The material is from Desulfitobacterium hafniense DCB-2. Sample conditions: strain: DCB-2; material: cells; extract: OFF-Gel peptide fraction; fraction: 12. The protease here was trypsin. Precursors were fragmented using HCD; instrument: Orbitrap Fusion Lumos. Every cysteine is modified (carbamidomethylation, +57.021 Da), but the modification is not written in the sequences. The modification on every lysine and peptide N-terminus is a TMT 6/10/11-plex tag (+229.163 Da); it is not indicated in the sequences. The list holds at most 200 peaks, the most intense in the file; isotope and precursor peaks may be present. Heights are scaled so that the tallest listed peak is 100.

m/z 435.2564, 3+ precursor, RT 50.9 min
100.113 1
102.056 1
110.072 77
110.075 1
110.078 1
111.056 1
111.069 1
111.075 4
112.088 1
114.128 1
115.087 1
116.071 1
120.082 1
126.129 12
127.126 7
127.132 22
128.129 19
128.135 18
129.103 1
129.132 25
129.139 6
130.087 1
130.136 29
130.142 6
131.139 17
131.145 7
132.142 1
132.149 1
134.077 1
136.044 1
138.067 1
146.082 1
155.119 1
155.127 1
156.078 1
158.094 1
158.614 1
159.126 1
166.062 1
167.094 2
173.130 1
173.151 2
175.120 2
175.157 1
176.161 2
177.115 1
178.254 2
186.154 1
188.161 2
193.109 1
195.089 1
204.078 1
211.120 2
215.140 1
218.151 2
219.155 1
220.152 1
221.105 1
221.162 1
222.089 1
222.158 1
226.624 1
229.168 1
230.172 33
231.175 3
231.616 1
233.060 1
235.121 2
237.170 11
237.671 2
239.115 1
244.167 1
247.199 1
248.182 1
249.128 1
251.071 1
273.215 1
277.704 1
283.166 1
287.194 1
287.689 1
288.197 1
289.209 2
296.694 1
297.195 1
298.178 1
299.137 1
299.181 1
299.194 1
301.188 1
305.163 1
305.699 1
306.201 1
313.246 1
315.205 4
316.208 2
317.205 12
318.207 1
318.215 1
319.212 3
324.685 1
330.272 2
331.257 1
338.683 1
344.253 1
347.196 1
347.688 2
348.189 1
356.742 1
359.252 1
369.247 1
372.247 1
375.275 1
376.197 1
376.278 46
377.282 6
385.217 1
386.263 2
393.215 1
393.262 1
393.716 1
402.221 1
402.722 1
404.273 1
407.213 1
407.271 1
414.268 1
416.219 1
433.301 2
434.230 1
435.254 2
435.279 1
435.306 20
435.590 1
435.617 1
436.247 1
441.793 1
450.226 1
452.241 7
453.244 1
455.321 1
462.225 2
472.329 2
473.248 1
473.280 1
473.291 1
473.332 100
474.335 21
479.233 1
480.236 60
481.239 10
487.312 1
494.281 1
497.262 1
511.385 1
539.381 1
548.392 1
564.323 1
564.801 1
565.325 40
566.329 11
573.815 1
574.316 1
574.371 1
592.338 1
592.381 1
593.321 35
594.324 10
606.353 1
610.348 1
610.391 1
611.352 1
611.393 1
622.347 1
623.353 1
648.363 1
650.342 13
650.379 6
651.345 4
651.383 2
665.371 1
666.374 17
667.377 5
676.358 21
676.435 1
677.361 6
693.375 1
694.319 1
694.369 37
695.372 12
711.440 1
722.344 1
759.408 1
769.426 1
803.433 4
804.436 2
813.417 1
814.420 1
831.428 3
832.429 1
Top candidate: SM[Dioxidation]ITHPK - 0.90
Calculated monoisotopic mass: 1302.7372 Da
Mass error: +7.8 ppm
Explained intensity: 83%
Cleavages seen: 6 of 6
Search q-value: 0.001
Fragment ions: {"110.072": "imm H", "126.129": "reporter ion", "127.126": "reporter ion", "127.132": "reporter ion", "128.129": "reporter ion", "128.135": "reporter ion", "129.132": "reporter ion", "129.139": "reporter ion", "130.136": "reporter ion", "130.142": "reporter ion", "131.139": "reporter ion", "131.145": "reporter ion", "132.142": "reporter ion isotope", "132.149": "reporter ion isotope", "211.120": "int TH-CO", "215.140": "int IT", "221.105": "int TH-H2O", "230.172": "tag ion", "231.175": "tag ion isotope", "235.121": "int HP", "237.170": "y2(2+)", "237.671": "y2(2+) isotope", "239.115": "int TH", "289.209": "a1", "305.699": "y3(2+)", "306.201": "y3(2+) isotope", "317.205": "b1", "318.207": "b1 isotope", "359.252": "y1-NH3", "376.278": "y1", "377.282": "y1 isotope", "407.213": "b5-H2O(2+)", "416.219": "b5(2+)", "435.254": "p(3+)", "435.590": "p(3+) isotope", "452.241": "a2", "453.244": "a2 isotope", "455.321": "y2-H2O", "462.225": "b2-H2O", "473.332": "y2", "474.335": "y2 isotope", "480.236": "b2", "481.239": "b2 isotope", "494.281": "y6(2+)", "565.325": "a3", "566.329": "a3 isotope", "592.381": "y3-H2O", "593.321": "b3", "594.324": "b3 isotope", "610.391": "y3", "611.393": "y3 isotope", "666.374": "a4", "667.377": "a4 isotope", "676.358": "b4-H2O", "677.361": "b4-H2O isotope", "694.369": "b4", "695.372": "b4 isotope", "711.440": "y4", "803.433": "a5", "804.436": "a5 isotope", "813.417": "b5-H2O", "814.420": "b5-H2O isotope", "831.428": "b5", "832.429": "b5 isotope"}